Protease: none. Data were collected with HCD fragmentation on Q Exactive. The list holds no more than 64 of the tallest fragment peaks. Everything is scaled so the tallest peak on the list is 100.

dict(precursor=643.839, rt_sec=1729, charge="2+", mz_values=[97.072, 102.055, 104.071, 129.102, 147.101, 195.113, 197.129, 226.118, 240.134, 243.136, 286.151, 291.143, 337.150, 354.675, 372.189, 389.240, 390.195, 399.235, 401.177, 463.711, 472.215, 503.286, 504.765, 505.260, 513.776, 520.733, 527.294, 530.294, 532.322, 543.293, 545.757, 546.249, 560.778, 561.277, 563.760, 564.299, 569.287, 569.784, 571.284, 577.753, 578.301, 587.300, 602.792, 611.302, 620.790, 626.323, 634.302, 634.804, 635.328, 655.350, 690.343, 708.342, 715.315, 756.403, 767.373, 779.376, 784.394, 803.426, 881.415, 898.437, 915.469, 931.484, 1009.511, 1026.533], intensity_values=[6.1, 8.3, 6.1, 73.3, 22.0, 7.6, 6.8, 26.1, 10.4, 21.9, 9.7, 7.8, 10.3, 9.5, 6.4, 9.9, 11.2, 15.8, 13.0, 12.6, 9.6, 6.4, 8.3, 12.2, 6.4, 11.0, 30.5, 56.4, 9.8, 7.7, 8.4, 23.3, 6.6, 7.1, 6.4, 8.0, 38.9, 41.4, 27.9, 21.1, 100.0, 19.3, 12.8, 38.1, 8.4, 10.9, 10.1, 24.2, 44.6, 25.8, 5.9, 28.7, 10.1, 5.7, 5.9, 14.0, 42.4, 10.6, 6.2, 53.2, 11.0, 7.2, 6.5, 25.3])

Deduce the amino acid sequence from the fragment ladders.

The precursor m/z of 643.839 at charge 2+ translates to a neutral mass of 1285.663 Da.

b-ion series, N-terminus onward, starting at 1.007 (a proton):
b2 286.151: +285.144 = a gap that fits E + R, or V + W (order open)
b3 399.235: +113.084 = L/I
b4 527.294: +128.059 = Q
b5 655.350: +128.056 = Q
b6 784.394: +129.044 = E
b7 898.437: +114.043 = N
b8 1026.533: +128.096 = K
Last b ion to whole peptide (MH+, less water): 242.13 = a gap that fits E + L/I, or K + N (order open)

What the steps support is (285.144 Da)LQQENK(242.13 Da); they leave the rest open. Any L could be I.

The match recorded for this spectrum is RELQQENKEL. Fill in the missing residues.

285.144 = RE (calculated 285.144)
242.13 = EL (calculated 242.127)
Whole peptide: calculated 1285.663 Da, measured 1285.663.

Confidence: secure
Peak annotations: b(7)+ at 898.437, prec-NH3++ at 635.328, b(6)+ at 784.394, b(9)-NH3++ at 569.784, b(9)-H2O++ at 569.287, b(4)+ at 527.294, b(5)+ at 655.350, b(8)+ at 1026.533, y(2)-H2O+ at 243.136, b(3)+ at 399.235, b(8)-NH3++ at 505.260, y(3)+ at 389.240, b(2)+ at 286.151, imm E at 102.055, b(8)-H2O++ at 504.765, b(8)-NH3+ at 1009.511, y(4)+ at 503.286, int. ENK at 372.189, b(8)++ at 513.776, b(7)-NH3+ at 881.415, b(6)-NH3+ at 767.373, a(6)+ at 756.403
Probably co-isolated: REDAVHAM[Oxidation]NNL (2+, m/z 643.30): b(3)+ at 401.177, b(4)+ at 472.215, b(5)+ at 571.284, b(6)+ at 708.342, y(6)+ at 715.315, b(7)+ at 779.376